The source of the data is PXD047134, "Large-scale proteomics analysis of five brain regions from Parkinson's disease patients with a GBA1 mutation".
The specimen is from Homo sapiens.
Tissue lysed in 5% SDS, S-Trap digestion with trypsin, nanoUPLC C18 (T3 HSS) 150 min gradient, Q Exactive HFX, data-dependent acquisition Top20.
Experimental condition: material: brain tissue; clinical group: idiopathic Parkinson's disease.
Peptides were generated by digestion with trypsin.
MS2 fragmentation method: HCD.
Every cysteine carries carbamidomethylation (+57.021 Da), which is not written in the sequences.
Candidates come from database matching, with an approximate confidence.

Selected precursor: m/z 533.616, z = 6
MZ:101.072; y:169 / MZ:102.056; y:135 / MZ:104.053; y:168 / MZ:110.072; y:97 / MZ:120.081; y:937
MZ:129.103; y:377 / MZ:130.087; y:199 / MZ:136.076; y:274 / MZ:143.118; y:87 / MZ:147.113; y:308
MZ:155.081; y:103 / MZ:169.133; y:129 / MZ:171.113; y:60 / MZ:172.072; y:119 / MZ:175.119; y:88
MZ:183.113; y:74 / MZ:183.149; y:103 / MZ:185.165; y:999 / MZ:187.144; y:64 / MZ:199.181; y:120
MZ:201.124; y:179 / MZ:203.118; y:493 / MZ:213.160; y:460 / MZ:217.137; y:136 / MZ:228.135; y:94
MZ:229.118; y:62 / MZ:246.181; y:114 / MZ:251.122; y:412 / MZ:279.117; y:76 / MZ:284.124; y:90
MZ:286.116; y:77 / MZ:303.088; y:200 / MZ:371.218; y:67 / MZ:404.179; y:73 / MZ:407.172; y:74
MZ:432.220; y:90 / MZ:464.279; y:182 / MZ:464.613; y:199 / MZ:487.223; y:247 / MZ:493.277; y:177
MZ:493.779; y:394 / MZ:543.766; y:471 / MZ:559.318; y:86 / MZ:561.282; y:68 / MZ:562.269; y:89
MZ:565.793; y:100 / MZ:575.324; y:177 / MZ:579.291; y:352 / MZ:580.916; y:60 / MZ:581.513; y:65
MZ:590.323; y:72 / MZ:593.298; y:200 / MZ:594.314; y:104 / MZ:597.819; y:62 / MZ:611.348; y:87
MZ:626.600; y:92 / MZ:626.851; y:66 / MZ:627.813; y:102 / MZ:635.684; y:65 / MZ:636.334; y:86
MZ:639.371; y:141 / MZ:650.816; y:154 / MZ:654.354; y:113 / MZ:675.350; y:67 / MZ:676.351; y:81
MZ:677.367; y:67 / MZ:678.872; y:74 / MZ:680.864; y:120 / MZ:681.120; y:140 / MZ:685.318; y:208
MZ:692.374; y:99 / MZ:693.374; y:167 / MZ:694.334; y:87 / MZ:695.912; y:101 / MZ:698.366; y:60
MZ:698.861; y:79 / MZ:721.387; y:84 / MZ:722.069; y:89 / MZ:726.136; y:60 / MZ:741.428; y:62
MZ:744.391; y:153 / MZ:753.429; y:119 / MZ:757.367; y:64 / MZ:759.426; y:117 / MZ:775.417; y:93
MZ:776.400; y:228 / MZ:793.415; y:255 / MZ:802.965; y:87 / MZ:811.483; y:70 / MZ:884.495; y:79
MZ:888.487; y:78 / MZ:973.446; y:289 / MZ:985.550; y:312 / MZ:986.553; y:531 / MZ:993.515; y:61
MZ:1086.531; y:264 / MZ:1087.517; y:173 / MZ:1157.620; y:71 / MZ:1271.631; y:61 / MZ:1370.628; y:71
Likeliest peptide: FMQASEDLLKEHYVDLKDRPFFAGLVK
Match probability: 90%
Close rivals: nothing close
Mods: none
Calculated monoisotopic mass: 3195.6427 Da
Cleavages seen: 12 of 26
Ion assignments: 147.11 y1, 246.18 y2, 575.32 y10^2, 639.37 y11^2, 695.91 y12^2, 464.28 y12^3, 753.43 y13^2, 802.97 y14^2, 884.50 y15^2, 635.68 y16^3, 721.39 y18^3, 279.12 b2, 407.17 b3, 129.10 y1-H2O, 130.09 y1-NH3, 251.12 a2, 101.07 imm Q, 102.06 imm E, 104.05 imm M, 110.07 imm H, 120.08 imm F, 136.08 imm Y, 464.61 y12^3 iso1